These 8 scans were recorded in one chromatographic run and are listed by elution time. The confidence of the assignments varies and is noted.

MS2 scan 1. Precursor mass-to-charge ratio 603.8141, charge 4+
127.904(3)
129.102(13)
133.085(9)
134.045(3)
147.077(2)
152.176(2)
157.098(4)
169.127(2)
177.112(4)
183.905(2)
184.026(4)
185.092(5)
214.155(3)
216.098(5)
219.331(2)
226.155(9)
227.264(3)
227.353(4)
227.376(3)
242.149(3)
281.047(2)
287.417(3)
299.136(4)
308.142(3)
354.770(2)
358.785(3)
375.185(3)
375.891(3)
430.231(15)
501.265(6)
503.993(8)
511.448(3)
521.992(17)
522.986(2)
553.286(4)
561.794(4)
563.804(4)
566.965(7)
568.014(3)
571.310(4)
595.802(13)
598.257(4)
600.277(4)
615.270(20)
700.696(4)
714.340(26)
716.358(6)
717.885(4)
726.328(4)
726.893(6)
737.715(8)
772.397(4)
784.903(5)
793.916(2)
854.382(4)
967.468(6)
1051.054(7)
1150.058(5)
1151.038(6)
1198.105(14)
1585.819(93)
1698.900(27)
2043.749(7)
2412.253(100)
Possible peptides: {"PSQSTNVLGEAKKLNESQAPKAD": "90%"}
Labelled peaks: {"y1": 134.045, "y4": 430.231, "y5": 501.265, "y7": 716.358, "y15": 1585.819, "y16": 1698.900, "y16(3+)": 566.965, "y20(3+)": 700.696, "y22(3+)": 772.397, "b2": 185.092, "b6": 615.270, "b7": 714.340, "y15-NH3(2+)": 784.903, "a2": 157.098, "internal SQ": 216.098, "internal PK": 226.155}

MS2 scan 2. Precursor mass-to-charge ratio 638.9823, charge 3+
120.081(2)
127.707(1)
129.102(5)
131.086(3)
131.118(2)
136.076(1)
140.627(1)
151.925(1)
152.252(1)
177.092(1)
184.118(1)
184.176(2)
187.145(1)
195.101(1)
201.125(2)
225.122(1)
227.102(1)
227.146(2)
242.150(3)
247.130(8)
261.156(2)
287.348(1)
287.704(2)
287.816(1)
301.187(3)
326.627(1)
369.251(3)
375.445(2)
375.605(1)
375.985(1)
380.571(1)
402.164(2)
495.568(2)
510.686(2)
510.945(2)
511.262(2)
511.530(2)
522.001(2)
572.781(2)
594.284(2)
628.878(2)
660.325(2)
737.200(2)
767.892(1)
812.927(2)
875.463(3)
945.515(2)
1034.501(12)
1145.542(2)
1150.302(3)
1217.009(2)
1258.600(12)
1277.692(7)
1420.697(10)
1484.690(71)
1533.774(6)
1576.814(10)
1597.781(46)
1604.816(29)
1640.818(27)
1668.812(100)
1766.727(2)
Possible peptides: {"IQDRAGRM[Oxidation]GGEAPELALD": "90%"}
Labelled peaks: {"y2": 247.130, "b2": 242.150, "b11(2+)": 594.284, "b12": 1258.600, "b14": 1484.690, "b15": 1597.781, "b16": 1668.812, "b2-NH3": 225.122, "b14-CH4SO": 1420.697, "b15-CH4SO": 1533.774, "b16-CH4SO": 1604.816, "a16": 1640.818, "internal PE": 227.102}

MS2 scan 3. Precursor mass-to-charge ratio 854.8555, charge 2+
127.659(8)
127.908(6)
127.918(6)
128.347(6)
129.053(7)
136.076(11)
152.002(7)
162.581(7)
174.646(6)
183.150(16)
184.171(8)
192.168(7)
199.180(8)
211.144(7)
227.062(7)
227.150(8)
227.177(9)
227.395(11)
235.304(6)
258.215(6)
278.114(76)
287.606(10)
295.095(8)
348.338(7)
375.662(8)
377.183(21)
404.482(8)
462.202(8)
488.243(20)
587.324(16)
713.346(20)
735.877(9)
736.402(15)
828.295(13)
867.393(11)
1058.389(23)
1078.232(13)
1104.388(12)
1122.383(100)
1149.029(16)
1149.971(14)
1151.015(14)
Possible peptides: {"YNVPIPEGDEEGNM[Oxidation]E": "90%"}
Labelled peaks: {"y2": 295.095, "y10": 1122.383, "b2": 278.114, "b3": 377.183, "b5": 587.324, "y10-CH4SO": 1058.389, "y10-H2O": 1104.388, "internal PI-CO": 183.150, "internal PI": 211.144, "immonium Y": 136.076}

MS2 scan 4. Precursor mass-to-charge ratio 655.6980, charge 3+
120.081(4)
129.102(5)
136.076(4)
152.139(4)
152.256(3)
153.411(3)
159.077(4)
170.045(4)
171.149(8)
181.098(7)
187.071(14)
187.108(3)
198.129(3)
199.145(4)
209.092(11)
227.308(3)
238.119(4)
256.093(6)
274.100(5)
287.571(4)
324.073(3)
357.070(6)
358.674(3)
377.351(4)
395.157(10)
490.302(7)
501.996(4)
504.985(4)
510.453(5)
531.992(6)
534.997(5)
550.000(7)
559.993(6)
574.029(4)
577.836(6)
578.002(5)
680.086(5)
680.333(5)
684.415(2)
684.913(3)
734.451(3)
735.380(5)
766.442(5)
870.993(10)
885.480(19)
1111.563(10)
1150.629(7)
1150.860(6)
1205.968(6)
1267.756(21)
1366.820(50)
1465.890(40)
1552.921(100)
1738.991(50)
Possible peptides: {"EPGESVVIRIPVIRQGDT": "90%"}
Labelled peaks: {"y8": 885.480, "y10(2+)": 577.836, "y11": 1267.756, "y12": 1366.820, "y13": 1465.890, "y14": 1552.921, "y16": 1738.991, "b2-H2O": 209.092, "b4-H2O": 395.157, "b7-H2O": 680.333, "internal GE-CO": 159.077, "internal VV-CO": 171.149, "internal GE": 187.071, "internal SV": 187.108, "internal VV": 199.145}

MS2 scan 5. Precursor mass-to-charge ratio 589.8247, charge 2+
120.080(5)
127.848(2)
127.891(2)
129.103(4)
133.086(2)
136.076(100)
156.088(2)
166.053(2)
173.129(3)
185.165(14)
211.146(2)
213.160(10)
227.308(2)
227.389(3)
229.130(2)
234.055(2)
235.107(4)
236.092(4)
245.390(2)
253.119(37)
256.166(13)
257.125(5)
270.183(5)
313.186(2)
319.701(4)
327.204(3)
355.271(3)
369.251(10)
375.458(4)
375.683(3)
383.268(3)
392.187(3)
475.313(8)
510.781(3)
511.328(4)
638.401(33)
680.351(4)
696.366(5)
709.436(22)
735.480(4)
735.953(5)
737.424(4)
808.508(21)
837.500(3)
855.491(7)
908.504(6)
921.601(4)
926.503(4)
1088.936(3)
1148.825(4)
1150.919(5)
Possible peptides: {"IVGLSTVGAGAYA": "90%"}
Labelled peaks: {"y2": 253.119, "b2": 213.160, "b3": 270.183, "b4": 383.268, "b10": 855.491, "y2-H2O": 235.107, "b8-H2O": 709.436, "b11-H2O": 908.504, "a2": 185.165, "a4": 355.271, "internal GAGA": 257.125, "immonium Y": 136.076}

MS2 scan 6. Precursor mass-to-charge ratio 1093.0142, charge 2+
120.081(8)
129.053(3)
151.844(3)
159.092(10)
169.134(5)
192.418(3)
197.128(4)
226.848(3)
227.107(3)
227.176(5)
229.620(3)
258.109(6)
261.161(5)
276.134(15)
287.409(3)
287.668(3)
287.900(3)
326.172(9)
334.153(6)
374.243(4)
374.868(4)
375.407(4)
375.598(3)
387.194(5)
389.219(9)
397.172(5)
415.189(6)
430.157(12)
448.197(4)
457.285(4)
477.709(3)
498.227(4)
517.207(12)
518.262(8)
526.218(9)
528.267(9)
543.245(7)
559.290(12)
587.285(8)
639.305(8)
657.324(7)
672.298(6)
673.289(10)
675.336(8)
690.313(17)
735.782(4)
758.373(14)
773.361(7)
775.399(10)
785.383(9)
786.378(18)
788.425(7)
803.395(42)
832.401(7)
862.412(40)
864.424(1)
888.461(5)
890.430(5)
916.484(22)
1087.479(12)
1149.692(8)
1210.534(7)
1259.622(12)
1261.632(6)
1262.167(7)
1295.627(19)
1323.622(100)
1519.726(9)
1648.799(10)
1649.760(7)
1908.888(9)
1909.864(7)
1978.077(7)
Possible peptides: {"LSDRSGM[Oxidation]TTGSTLPVEGGFWA": "90%"}
Labelled peaks: {"y2": 276.134, "y8": 862.412, "b5": 559.290, "b12": 1210.534, "b13": 1323.622, "b15": 1519.726, "b16": 1648.799, "b19": 1909.864, "b13-CH4SO": 1259.622, "a13": 1295.627, "internal PVE": 326.172, "internal RSGM[Oxidation]": 448.197, "internal PVEGGF": 587.285, "immonium F": 120.081, "immonium W": 159.092}

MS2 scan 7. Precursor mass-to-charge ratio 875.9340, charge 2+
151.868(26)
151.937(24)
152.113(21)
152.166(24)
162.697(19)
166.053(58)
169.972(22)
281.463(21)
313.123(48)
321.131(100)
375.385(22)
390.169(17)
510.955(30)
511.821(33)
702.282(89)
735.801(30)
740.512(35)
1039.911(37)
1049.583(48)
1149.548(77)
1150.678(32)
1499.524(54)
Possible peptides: {"KEPELLEPIPYEFM[Oxidation]": "60%", "other": "40%"}
Labelled peaks: {"y1": 166.053, "y2": 313.123, "y5": 702.282, "b9": 1049.583, "internal PYE": 390.169}

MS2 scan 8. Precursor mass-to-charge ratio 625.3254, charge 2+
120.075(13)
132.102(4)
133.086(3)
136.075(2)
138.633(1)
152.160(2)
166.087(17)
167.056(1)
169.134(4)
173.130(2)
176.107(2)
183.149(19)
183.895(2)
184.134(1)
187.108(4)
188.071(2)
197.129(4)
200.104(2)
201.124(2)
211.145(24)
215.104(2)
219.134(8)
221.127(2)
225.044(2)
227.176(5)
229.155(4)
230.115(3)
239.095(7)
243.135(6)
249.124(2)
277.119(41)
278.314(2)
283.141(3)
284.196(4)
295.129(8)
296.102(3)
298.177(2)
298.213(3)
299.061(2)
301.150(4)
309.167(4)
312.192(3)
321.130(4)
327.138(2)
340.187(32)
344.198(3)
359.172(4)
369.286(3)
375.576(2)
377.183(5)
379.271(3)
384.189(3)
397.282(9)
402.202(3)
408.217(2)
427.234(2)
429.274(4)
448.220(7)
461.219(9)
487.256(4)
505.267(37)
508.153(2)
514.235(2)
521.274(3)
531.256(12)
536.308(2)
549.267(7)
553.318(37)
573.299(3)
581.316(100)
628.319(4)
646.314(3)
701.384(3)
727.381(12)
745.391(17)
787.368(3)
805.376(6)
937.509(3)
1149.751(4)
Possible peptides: {"FTQATPVPLEF": "99%"}
Labelled peaks: {"y1": 166.087, "y2": 295.129, "y3": 408.217, "y4": 505.267, "y6": 701.384, "b2": 249.124, "b3": 377.183, "b4": 448.220, "b5": 549.267, "b6": 646.314, "b7": 745.391, "y2-H2O": 277.119, "y4-H2O": 487.256, "b3-H2O": 359.172, "b5-H2O": 531.256, "b7-H2O": 727.381, "b9-H2O": 937.509, "a2": 221.127, "a5": 521.274, "internal TQA-H2O": 283.141, "internal TPV": 298.177, "internal TQA": 301.150, "internal PLE": 340.187, "internal TQAT": 402.202, "internal PVPLE": 536.308}

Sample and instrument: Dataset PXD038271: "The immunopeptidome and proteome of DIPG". The sample was sourced from Homo sapiens. Cell pellets lysed in IGEPAL buffer; serial immunoaffinity capture (BB7.2 then W6/32); acid elution, 5 kDa filter, C18 desalting, iRT spike; nanoLC-MS/MS on Q Exactive Plus, DDA, HCD. Conditions of this sample: strain: SU-DIPG38; material: cultured cells; health: diffuse intrinsic pontine glioma; medium: tumor stem medium; extract: HLA-A2 peptide pull-down (BB7.2); method: Q Exactive Plus, nanoLC-MS/MS DDA. The peptides were analyzed without enzymatic digestion.